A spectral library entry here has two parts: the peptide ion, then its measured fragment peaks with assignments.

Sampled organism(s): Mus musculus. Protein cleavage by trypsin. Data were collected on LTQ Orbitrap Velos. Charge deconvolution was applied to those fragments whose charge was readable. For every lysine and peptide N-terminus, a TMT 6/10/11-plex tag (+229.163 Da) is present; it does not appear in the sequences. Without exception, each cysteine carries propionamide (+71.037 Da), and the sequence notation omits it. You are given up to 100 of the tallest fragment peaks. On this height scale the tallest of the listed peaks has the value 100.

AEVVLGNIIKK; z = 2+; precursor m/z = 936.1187
#1 110.144; 2
#2 117.099; 2
#3 119.198; 2
#4 148.504; 1
#5 148.509; 1
#6 184.376; 1
#7 223.093; 2
#8 230.171; 19 = intact tag
#9 230.494; 2
#10 232.611; 2
#11 253.361; 2
#12 273.213; 3 = a1
#13 283.535; 2
#14 301.209; 4 = b1
#15 311.758; 2
#16 342.690; 2
#17 376.278; 6 = y1
#18 407.466; 2
#19 430.252; 16 = b2
#20 449.272; 1
#21 501.324; 5 = a3
#22 529.322; 14 = b3
#23 628.387; 17 = b4
#24 733.540; 9 = y2
#25 741.473; 7 = b5
#26 741.746; 2
#27 798.487; 3 = b6
#28 846.618; 2 = y3
#29 857.569; 2
#30 858.048; 3
#31 912.548; 3 = b7
#32 1025.629; 3 = b8
#33 1046.149; 2
#34 1067.099; 2
#35 1130.767; 16 = y6
#36 1133.406; 2
#37 1219.341; 2
#38 1243.845; 9 = y7
#39 1244.870; 3
#40 1323.938; 2
#41 1342.901; 6 = y8
#42 1343.927; 4
#43 1369.089; 2
#44 1441.985; 4 = y9
#45 1445.560; 2
#46 1460.262; 2
#47 1572.065; 3
#48 1647.849; 2
#49 1713.098; 10
#50 1714.128; 11
#51 1715.111; 19
#52 1717.135; 11
#53 1749.646; 2
#54 1853.213; 5
#55 1871.240; 100 = prec
Confidence in the match: 99%

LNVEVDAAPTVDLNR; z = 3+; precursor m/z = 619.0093
#1 102.055; 13 = E immonium
#2 104.092; 3
#3 110.071; 4
#4 133.430; 3
#5 133.986; 3
#6 135.254; 2
#7 171.113; 5 = PT-CO internal
#8 175.120; 11 = y1
#9 187.071; 4 = DA internal
#10 199.107; 4 = PT internal
#11 204.530; 3
#12 215.103; 14 = VD internal
#13 230.171; 5 = intact tag
#14 247.939; 3
#15 261.682; 2
#16 286.137; 4
#17 289.028; 3
#18 299.492; 3
#19 304.162; 6
#20 325.449; 2
#21 348.861; 3
#22 376.266; 3
#23 392.744; 4
#24 393.243; 4
#25 396.188; 2
#26 402.248; 10 = y3
#27 413.206; 4 = PTVD internal
#28 450.254; 3
#29 457.300; 10 = b2
#30 459.255; 3
#31 472.301; 9
#32 517.272; 8 = y4
#33 556.365; 30 = b3
#34 590.159; 2
#35 591.375; 7
#36 616.345; 12 = y5
#37 623.168; 2
#38 632.964; 2
#39 685.411; 70 = b4
#40 717.394; 11 = y6
#41 718.380; 4
#42 766.457; 3
#43 777.761; 3
#44 784.484; 5 = b5
#45 796.438; 7 = y7-H2O
#46 797.739; 3
#47 801.028; 4
#48 814.445; 100 = y7
#49 877.444; 3
#50 885.479; 9 = y8
#51 899.509; 43 = b6
#52 925.921; 3
#53 934.517; 5
#54 956.511; 8 = y9
#55 970.541; 16 = b7
#56 1018.211; 2
#57 1041.586; 8 = b8
#58 1080.562; 4
#59 1179.276; 3
#60 1237.664; 87
#61 1313.252; 3
#62 1484.709; 3
#63 1569.362; 3
#64 1782.705; 3
Confidence in the match: 99%